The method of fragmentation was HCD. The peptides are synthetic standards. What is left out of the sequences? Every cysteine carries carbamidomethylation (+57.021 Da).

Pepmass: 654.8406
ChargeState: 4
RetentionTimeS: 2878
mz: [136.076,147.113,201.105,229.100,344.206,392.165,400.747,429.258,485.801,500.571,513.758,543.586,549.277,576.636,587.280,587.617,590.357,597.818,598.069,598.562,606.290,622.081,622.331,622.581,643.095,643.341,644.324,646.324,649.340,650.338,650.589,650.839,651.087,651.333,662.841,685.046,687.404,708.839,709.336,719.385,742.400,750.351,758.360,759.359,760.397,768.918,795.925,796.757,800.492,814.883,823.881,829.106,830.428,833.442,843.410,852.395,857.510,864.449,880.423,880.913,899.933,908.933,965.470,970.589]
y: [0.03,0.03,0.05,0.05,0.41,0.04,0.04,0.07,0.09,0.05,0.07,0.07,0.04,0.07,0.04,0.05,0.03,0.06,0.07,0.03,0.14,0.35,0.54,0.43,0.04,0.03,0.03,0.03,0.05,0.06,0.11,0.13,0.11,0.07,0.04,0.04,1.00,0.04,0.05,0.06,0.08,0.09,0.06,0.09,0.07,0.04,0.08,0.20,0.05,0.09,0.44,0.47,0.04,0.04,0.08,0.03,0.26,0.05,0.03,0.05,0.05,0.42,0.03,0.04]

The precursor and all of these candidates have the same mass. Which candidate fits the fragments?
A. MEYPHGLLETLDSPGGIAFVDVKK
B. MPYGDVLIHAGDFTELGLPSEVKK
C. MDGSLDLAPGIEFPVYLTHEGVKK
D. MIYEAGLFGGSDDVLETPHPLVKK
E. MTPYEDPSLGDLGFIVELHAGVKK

Chosen: B (MPYGDVLIHAGDFTELGLPSEVKK).

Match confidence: 99%
Fragment assignments:
m/z 136.076: imm(Y)
m/z 147.113: y1
m/z 201.105: a2
m/z 229.100: b2
m/z 344.206: y6^2+
m/z 392.165: b3
m/z 400.747: y7^2+
m/z 429.258: y8^2+
m/z 485.801: y9^2+
m/z 513.758: b9^2+
m/z 549.277: b10^2+
m/z 576.636: y16^3+
m/z 590.357: y5
m/z 597.818: y22^4+
m/z 598.069: y22^4+ iso1
m/z 622.081: y23^4+
m/z 622.331: y23^4+ iso1
m/z 622.581: y23^4+ iso2
m/z 650.338: p-18^4+
m/z 650.589: p-17^4+
m/z 650.839: p-17^4+ iso1
m/z 651.087: p-17^4+ iso2
m/z 651.333: p-17^4+ iso3
m/z 685.046: y19^3+
m/z 687.404: y6
m/z 708.839: b13^2+
m/z 709.336: b13^2+ iso1
m/z 742.400: y21^3+
m/z 750.351: b14-18^2+
m/z 758.360: b7-18
m/z 759.359: b14^2+
m/z 760.397: y14^2+
m/z 795.925: y15^2+
m/z 796.757: y22^3+
m/z 800.492: y7
m/z 814.883: b15-18^2+
m/z 823.881: b15^2+
m/z 829.106: y23^3+
m/z 857.510: y8
m/z 864.449: y16^2+
m/z 880.423: b16^2+
m/z 899.933: b17-18^2+
m/z 908.933: b17^2+
m/z 965.470: b18^2+
m/z 970.589: y9